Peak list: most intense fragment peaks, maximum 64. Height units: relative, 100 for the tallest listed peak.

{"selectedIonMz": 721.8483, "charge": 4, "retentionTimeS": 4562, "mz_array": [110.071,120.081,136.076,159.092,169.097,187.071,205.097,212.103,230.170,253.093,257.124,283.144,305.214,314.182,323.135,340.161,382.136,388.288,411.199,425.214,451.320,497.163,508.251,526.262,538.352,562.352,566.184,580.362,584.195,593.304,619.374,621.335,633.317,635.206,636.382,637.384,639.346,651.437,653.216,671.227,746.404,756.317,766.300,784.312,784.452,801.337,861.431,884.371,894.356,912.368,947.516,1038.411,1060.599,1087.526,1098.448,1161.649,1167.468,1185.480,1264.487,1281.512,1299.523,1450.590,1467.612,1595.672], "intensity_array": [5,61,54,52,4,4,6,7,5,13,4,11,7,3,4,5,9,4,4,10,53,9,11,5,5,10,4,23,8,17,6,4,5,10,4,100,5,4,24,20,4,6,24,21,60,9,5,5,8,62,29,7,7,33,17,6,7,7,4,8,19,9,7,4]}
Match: DHEDSSLQWSNPAQQTLYFGEK[TMTpro]
Estimated probability: 99%
Close rivals: -
Modified residues: a TMTpro tag on K22
Molecular formula: C121[13C]7H187N31[15N]2O43
Calculated mass: 2883.3636 Da
Precursor mass error: +0.2 ppm
Explained intensity: 84%
Bond coverage: 19 of 21
Protein: Cell adhesion molecule 3 (Cadm3, Q1WIM3)
Location: 52-73
Taxon: Rattus norvegicus
Peak assignments:
imm(H)	110.071
imm(F)	120.081
imm(Y)	136.076
imm(W)	159.092
int. PA	169.097
int. GE	187.071
int. FG	205.097
int. NP	212.103
b2	253.093
int. QQ	257.124
tag ion	305.214
b3	382.136
int. NPAQ	411.199
int. PAQQ	425.214
y1	451.320
b4	497.163
int. PAQQT	526.262
y2-H2O	562.352
b5-H2O	566.184
y2	580.362
b5	584.195
y3-H2O	619.374
y3	637.384
int. PAQQTL	639.346
b6-H2O	653.216
b6	671.227
a7	756.317
b7-H2O	766.300
b7	784.312
y4	784.452
a8	884.371
b8-H2O	894.356
b8	912.368
y5	947.516
y6	1060.599
b9	1098.448
y7	1161.649
b10-H2O	1167.468
b10	1185.480
b11-H2O	1281.512
b11	1299.523
b13-NH3	1450.590
b13	1467.612
b14	1595.672

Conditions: Sample organism: Rattus norvegicus. Sample details: material: hippocampus; time: young adult (8 weeks old at start); tmt mix: ethanol gavage and water gavage rats; fraction: 17. Enzyme used for proteolysis: trypsin. MS/MS acquired on Q Exactive HF.